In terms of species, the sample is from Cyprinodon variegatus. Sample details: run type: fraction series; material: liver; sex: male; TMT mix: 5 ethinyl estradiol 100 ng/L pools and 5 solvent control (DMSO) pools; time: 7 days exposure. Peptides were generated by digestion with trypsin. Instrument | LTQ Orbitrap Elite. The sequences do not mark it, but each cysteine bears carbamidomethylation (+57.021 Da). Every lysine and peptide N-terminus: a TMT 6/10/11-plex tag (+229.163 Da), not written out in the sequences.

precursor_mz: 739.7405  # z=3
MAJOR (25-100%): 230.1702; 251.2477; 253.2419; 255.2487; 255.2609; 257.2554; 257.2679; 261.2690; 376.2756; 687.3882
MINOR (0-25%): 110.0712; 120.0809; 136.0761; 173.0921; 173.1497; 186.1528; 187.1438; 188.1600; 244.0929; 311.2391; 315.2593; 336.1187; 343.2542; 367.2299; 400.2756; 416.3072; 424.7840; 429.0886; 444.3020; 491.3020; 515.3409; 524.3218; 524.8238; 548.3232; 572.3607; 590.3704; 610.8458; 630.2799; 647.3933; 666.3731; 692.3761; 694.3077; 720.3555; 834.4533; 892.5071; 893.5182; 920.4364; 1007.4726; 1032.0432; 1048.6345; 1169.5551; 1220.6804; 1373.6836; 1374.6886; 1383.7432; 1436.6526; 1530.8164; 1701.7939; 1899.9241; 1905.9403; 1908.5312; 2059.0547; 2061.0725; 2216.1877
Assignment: LTAGN(+0.98)FYGDAEKDK [near certain]
Molecular formula: C91[13C]12H160N19[15N]3O31
Monoisotopic mass: 2216.1933 Da
Error: +2.8 ppm
Intensity explained: 30%
Bonds covered: 11 of 13
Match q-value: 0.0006
Protein match: Calreticulin (A0A3Q2G0E5)
Order not fixed by the main ion series: G8-D9, A10-E11
Fragment annotation:
tag ion: 230.1702
y1: 376.2756
b5: 687.3882
y9: 1530.8164
b1: 343.2542
a1: 315.2593
y5++: 524.8238
b2: 444.3020
b6: 834.4533
F immonium: 120.0809
Y immonium: 136.0761
b3: 515.3409
y7: 1220.6804
b9: 1169.5551
b4: 572.3607
y8++: 692.3761
y3++: 424.7840
y5: 1048.6345
y2: 491.3020
int AGN(+0.98): 244.0929
y7++: 610.8458
y8: 1383.7432
a2: 416.3072
int YGD: 336.1187